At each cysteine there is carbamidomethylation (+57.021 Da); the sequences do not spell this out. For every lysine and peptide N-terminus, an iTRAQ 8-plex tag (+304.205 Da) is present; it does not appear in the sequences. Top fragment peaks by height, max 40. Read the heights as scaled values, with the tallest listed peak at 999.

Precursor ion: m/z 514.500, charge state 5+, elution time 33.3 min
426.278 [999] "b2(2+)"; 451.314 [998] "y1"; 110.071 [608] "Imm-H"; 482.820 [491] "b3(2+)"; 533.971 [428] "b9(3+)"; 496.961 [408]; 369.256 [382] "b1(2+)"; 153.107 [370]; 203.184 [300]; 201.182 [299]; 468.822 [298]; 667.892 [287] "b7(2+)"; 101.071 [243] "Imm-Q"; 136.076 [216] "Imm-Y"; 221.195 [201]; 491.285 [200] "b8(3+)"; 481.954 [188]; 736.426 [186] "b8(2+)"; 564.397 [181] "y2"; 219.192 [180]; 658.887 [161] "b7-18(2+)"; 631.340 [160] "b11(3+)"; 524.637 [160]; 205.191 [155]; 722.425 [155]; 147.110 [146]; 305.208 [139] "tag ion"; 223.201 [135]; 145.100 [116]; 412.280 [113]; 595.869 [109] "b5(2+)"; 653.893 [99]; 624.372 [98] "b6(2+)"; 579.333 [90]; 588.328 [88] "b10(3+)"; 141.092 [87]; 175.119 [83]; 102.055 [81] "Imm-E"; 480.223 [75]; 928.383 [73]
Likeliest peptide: KNIPEGSHQYELLK
Confidence in the match: secure, 99%
Other contenders: none
Modifications: only the fixed ones
Elemental formula: C95[13C]21H190N29[15N]3O32
Intensity explained: 62%
Cleavages seen: 12 of 13
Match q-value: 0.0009
Order not fixed by the main ion series: P4-E5

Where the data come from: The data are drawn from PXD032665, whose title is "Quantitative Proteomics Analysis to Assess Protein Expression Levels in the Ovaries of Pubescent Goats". The sample was prepared from Capra hircus. Experimental condition: strain: Anhui white goat; material: ovary; itraq mix: prepubertal and pubertal ovaries. Enzymatic digestion was performed using trypsin. MS used: Q Exactive HF.